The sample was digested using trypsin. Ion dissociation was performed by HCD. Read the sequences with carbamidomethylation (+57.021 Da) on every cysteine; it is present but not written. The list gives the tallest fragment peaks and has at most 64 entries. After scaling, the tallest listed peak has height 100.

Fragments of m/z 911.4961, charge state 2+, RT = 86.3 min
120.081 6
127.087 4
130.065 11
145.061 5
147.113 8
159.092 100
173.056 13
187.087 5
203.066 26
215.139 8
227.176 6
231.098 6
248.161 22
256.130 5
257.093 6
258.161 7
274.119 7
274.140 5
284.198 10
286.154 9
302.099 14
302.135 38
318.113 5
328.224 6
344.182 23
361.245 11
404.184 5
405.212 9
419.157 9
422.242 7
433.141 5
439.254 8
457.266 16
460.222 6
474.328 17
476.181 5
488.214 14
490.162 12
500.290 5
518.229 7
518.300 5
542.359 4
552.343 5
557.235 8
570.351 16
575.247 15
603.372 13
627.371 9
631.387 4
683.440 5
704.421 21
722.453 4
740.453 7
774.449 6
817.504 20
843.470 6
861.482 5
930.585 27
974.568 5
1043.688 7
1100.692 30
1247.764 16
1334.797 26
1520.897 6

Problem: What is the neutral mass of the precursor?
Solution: 1820.978 Da, which is the difference m/z − 1.00728 multiplied by 2.

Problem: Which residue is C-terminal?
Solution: Lysine [K].

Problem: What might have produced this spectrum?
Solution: SDVWSFGILLTELITK (90%)

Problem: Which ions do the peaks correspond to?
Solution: 120.08 is immonium F, 147.11 is y1, 159.09 is immonium W, 203.07 is b2, 215.14 is int(LT), 227.18 is int(IL), 231.10 is int(TE), 248.16 is y2, 258.16 is int(VW-CO), 274.12 is int(WS), 274.14 is a3, 284.20 is int(GIL), 286.15 is int(VW), 302.14 is b3, 328.22 is int(LLT), 344.18 is int(LTE), 361.25 is y3, 405.21 is int(SFGI), 457.27 is int(LLTE), 460.22 is a4, 474.33 is y4, 488.21 is b4, 557.24 is b5-H2O, 575.25 is b5, 603.37 is y5, 704.42 is y6, 817.50 is y7, 930.59 is y8, 1100.69 is y10, 1247.76 is y11, 1334.80 is y12

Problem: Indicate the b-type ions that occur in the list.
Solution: b2, b3, b4 and b5.